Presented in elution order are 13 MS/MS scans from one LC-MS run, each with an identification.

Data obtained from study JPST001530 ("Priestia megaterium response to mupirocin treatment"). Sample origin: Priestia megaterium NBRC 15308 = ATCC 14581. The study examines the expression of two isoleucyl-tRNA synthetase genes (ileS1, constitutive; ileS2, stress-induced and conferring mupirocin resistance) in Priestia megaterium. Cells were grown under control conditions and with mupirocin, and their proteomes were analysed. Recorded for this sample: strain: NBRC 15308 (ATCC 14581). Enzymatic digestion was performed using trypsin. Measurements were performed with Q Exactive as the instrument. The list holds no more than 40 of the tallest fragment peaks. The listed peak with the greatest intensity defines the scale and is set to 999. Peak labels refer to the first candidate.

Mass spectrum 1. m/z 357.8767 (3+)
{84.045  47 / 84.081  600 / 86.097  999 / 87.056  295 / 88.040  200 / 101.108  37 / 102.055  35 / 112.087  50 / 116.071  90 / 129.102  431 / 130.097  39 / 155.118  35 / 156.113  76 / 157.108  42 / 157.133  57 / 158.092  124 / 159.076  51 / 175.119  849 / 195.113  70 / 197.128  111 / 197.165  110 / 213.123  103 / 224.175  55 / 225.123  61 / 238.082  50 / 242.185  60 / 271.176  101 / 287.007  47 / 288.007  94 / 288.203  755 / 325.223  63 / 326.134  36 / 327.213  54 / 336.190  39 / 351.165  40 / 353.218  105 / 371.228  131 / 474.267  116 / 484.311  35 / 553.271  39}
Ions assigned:
175.119,y_1
288.203,y_2
474.267,y_4
242.185,b_2
371.228,b_3
484.311,b_4
157.108,y_1-H2O
158.092,y_1-NH3
271.176,y_2-NH3
224.175,b_2-H2O
353.218,b_3-H2O
101.108,a_1
84.045,Imm-E-H2O
84.081,Imm-K-NH3
86.097,Imm-L/I
87.056,Imm-N
88.040,Imm-D
102.055,Imm-E
112.087,Imm-R-NH3
Matches:
* KIELNDAIR	99%
Modifications: none; Precursor mass error: -0.1 ppm; Share of listed intensity explained: 73%

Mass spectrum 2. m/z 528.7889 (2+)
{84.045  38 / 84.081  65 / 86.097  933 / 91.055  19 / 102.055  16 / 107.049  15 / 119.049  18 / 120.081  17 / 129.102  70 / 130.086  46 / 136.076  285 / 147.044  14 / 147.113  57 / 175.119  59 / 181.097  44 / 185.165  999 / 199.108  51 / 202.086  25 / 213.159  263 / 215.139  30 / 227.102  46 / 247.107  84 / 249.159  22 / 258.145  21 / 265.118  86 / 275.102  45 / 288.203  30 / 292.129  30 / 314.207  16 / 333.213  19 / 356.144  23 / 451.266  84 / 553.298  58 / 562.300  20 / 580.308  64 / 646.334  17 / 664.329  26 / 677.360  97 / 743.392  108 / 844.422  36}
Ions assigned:
147.113,y_1
333.213,y_3
553.298,y_5
844.422,y_7
213.159,b_2
129.102,y_1-H2O
130.086,y_1-NH3
664.329,y_6-NH3
185.165,a_2
292.129,int YQ
84.045,Imm-Q-NH3
84.081,Imm-K-NH3
86.097,Imm-L/I
136.076,Imm-Y
Matches:
* VIYQGYSVK	98%
Modifications: none; Precursor mass error: -1.8 ppm; Share of listed intensity explained: 73%

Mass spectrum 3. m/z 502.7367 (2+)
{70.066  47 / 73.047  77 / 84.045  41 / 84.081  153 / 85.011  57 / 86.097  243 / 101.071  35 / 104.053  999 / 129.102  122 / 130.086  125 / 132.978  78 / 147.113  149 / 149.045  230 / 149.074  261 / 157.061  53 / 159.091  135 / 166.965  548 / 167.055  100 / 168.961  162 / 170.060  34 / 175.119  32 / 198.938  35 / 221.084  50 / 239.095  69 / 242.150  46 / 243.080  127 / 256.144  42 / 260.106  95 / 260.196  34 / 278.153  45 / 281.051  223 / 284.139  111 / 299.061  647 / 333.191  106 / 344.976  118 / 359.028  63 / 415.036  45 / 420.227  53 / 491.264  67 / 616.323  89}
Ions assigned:
147.113,y_1
333.191,y_2
616.323,y_4
260.106,b_2
129.102,y_1-H2O
130.086,y_1-NH3
243.080,b_2-NH3
70.066,Imm-P
84.045,Imm-E-H2O
84.081,Imm-K-NH3
101.071,Imm-Q
104.053,Imm-M
159.091,Imm-W
Matches:
* MQEPWWK	95%
Modifications: none; Precursor mass error: +0.3 ppm; Share of listed intensity explained: 39%

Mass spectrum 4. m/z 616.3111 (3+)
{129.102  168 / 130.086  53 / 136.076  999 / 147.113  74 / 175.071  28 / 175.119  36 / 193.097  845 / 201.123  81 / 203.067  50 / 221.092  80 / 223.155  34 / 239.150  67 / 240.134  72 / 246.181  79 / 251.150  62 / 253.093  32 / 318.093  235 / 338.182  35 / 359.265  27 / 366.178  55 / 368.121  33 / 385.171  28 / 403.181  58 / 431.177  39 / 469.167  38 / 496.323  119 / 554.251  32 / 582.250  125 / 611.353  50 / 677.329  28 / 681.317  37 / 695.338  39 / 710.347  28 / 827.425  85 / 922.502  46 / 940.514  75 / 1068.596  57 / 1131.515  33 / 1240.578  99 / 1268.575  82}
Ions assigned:
147.113,y_1
246.181,y_2
359.265,y_3
496.323,y_4
611.353,y_5
827.425,y_7
940.514,y_8
1068.596,y_9
221.092,b_2
129.102,y_1-H2O
130.086,y_1-NH3
922.502,y_8-H2O
193.097,a_2
175.071,int SD-CO
203.067,int SD
223.155,int HI-CO
251.150,int HI
253.093,int DH
318.093,int SDD
366.178,int DHI
368.121,int DDH
431.177,int SDDI
469.167,int TDDH
136.076,Imm-Y
Matches:
* GYSDDIQKLTDDHIVK	99%
Modifications: none; Precursor mass error: +0.3 ppm; Share of listed intensity explained: 79%

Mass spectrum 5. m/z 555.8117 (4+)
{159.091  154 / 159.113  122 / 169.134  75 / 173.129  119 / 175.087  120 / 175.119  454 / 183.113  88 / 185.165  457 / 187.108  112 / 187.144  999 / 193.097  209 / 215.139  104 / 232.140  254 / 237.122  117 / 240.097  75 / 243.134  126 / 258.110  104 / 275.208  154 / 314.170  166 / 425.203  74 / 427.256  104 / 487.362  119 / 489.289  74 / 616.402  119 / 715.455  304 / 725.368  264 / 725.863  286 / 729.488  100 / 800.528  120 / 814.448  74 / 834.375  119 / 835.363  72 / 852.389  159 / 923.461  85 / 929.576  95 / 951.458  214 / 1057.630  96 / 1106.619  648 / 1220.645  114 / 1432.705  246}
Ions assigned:
275.208,y_2
487.362,y_4
616.402,y_5
729.488,y_6
800.528,y_7
929.576,y_8
1057.630,y_9
814.448,b_7
185.165,a_2
Matches:
* LVDRTQTYSVQEAIELVKK	90%
Modifications: none; Precursor mass error: +0.7 ppm; Share of listed intensity explained: 18%

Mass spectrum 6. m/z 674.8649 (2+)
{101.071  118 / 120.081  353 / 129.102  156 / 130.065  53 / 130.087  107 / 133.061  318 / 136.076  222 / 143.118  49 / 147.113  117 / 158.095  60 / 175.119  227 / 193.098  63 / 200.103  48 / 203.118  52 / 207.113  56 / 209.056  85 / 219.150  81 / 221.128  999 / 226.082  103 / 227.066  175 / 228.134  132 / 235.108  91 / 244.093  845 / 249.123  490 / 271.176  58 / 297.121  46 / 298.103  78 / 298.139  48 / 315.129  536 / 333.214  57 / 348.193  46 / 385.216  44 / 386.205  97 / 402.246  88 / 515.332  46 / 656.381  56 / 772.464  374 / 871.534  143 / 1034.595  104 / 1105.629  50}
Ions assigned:
175.119,y_1
402.246,y_4
515.332,y_5
772.464,y_8
871.534,y_9
1034.595,y_10
1105.629,y_11
244.093,b_2
315.129,b_3
158.095,y_1-NH3
271.176,y_2-NH3
385.216,y_4-NH3
226.082,b_2-H2O
227.066,b_2-NH3
297.121,b_3-H2O
298.103,b_3-NH3
200.103,int QA
207.113,int AY-CO
228.134,int LGG
235.108,int AY
101.071,Imm-Q
136.076,Imm-Y
Matches:
* DQAYVVGTLGGIR	99%
Modifications: none; Precursor mass error: +0.4 ppm; Share of listed intensity explained: 53%

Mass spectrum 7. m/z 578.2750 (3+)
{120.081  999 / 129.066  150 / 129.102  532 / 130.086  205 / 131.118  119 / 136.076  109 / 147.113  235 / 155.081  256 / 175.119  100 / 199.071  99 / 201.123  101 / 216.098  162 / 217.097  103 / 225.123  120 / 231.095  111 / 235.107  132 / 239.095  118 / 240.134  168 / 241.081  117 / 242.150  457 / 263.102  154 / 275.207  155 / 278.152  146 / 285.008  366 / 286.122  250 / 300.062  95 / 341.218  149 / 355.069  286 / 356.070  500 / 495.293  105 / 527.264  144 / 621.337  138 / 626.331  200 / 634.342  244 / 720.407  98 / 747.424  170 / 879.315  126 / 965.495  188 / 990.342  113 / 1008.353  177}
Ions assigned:
147.113,y_1
275.207,y_2
634.342,y_5
747.424,y_6
965.495,y_8
216.098,b_2
129.102,y_1-H2O
130.086,y_1-NH3
199.071,b_2-NH3
120.081,Imm-F
Matches:
* TNEEFFSMLTEEKK	90%
Modifications: none; Precursor mass error: +0.4 ppm; Share of listed intensity explained: 36%

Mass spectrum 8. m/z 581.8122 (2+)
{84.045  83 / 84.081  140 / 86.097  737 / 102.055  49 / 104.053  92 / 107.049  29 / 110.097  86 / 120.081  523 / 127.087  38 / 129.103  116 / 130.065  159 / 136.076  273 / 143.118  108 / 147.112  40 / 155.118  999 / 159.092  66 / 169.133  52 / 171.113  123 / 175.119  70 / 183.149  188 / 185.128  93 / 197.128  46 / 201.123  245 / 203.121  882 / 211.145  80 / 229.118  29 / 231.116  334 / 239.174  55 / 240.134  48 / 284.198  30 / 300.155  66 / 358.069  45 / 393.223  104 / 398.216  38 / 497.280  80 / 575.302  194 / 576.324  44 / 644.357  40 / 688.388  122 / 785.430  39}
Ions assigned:
147.112,y_1
575.302,y_5
688.388,y_6
393.223,y_7++
231.116,b_2
129.103,y_1-H2O
203.121,a_2
143.118,int IG-CO
171.113,int IG
183.149,int PI-CO
211.145,int PI
300.155,int IGE
84.045,Imm-E-H2O
84.081,Imm-K-NH3
86.097,Imm-L/I
102.055,Imm-E
104.053,Imm-M
120.081,Imm-F
Matches:
* VMFPIGEIEK	99%
Modifications: none; Precursor mass error: -0.5 ppm; Share of listed intensity explained: 60%

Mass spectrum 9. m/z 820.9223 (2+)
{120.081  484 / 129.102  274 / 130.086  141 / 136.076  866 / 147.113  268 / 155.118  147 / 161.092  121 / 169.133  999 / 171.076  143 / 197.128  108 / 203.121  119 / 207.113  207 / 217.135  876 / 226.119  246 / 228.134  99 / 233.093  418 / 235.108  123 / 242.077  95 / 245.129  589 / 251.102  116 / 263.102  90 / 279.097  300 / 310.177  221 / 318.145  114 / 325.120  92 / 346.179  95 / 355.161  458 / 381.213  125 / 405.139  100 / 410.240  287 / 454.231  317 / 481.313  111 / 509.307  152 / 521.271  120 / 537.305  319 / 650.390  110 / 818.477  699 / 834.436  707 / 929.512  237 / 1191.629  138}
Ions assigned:
147.113,y_1
310.177,y_2
537.305,y_5
650.390,y_6
818.477,y_8
245.129,b_2
346.179,b_3
129.102,y_1-H2O
130.086,y_1-NH3
929.512,y_9-NH3
217.135,a_2
207.113,int SF-CO
226.119,int QP
228.134,int GAV
235.108,int SF
263.102,int FD
410.240,int QPAL
509.307,int PALGAV
120.081,Imm-F
136.076,Imm-Y
Matches:
* LMTSFDQPALGAVYK	98%
Modifications: none; Precursor mass error: +1.3 ppm; Share of listed intensity explained: 57%

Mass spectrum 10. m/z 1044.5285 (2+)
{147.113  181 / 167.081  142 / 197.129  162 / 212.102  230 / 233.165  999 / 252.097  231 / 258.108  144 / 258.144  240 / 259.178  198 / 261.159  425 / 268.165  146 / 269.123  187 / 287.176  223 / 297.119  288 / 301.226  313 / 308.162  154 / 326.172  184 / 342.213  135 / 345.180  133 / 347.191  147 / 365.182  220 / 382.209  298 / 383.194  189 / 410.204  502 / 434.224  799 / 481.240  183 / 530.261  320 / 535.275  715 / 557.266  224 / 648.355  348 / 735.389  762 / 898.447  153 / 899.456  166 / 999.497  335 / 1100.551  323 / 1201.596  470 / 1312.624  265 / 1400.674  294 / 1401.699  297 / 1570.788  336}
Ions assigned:
147.113,y_1
347.191,y_3
434.224,y_4
535.275,y_5
648.355,y_6
735.389,y_7
898.447,y_8
999.497,y_9
1100.551,y_10
1201.596,y_11
1400.674,y_13
1570.788,y_15
261.159,b_2
258.144,y_2-H2O
1312.624,y_12-NH3
557.266,b_6-H2O
233.165,a_2
258.108,int EGA
899.456,y_8 isotope
Matches:
* FLEGAGLAQTTTYSLTSAEK	99%
Modifications: none; Precursor mass error: +0.1 ppm; Share of listed intensity explained: 61%

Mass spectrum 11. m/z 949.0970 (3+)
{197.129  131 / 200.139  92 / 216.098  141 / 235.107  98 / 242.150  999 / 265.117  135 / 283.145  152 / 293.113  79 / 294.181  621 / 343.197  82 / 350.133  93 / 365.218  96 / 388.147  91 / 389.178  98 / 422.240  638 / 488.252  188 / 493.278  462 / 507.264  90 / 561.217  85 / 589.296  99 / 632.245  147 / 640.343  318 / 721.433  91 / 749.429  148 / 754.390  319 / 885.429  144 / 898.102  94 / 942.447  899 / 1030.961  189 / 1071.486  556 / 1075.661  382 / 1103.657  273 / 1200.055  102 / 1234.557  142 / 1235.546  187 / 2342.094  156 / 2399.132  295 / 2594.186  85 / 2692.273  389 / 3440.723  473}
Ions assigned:
294.181,y_2
365.218,y_3
422.240,y_4
493.278,y_5
640.343,y_6
754.390,y_7
885.429,y_8
942.447,y_9
1071.486,y_10
1234.557,y_11
242.150,b_3
216.098,int SQ
265.117,int TY
293.113,int YE
350.133,int YEG
388.147,int SQGD
Matches:
* AVAITYTGDGGASQGDFYEGMNFAGAFK	90%
Modifications: none; Precursor mass error: -0.3 ppm; Share of listed intensity explained: 58%

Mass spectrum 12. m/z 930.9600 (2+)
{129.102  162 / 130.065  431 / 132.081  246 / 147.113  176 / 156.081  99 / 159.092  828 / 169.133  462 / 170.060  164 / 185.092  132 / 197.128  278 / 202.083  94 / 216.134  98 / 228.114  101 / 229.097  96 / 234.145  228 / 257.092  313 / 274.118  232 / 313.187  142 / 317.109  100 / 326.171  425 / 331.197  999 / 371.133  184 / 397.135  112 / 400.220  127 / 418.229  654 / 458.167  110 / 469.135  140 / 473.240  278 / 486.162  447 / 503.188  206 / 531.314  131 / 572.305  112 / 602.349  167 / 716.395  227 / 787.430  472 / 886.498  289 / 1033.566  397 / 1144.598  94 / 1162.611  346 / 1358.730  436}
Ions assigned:
147.113,y_1
234.145,y_2
331.197,y_3
418.229,y_4
531.314,y_5
602.349,y_6
716.395,y_7
787.430,y_8
886.498,y_9
1033.566,y_10
1162.611,y_11
1358.730,y_13
274.118,b_2
503.188,b_4
129.102,y_1-H2O
216.134,y_2-H2O
313.187,y_3-H2O
400.220,y_4-H2O
1144.598,y_11-H2O
371.133,b_3-NH3
486.162,b_4-NH3
169.133,int PV-CO
185.092,int SP
197.128,int PV
202.083,int SN
317.109,int SND
326.171,int PVE
473.240,int PVEF
572.305,int PVEFV
159.092,Imm-W
Matches:
* WSNDPVEFVANALSPSK	99%
Modifications: none; Precursor mass error: +0.0 ppm; Share of listed intensity explained: 83%

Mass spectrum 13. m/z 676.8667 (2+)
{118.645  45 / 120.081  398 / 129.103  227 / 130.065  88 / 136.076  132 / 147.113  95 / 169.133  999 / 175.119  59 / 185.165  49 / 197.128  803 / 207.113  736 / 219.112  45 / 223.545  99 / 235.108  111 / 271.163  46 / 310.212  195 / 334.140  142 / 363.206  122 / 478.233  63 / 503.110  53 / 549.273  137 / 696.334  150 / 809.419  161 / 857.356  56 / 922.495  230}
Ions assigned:
147.113,y_1
363.206,y_3
478.233,y_4
549.273,y_5
696.334,y_6
809.419,y_7
922.495,y_8
235.108,b_2
129.103,y_1-H2O
207.113,a_2
169.133,int PV-CO
197.128,int PV
219.112,int FA
310.212,int PVI
334.140,int FAD
120.081,Imm-F
Matches:
* SFPVILFADLCK	99%
Modifications: none; Precursor mass error: -1.6 ppm; Share of listed intensity explained: 88%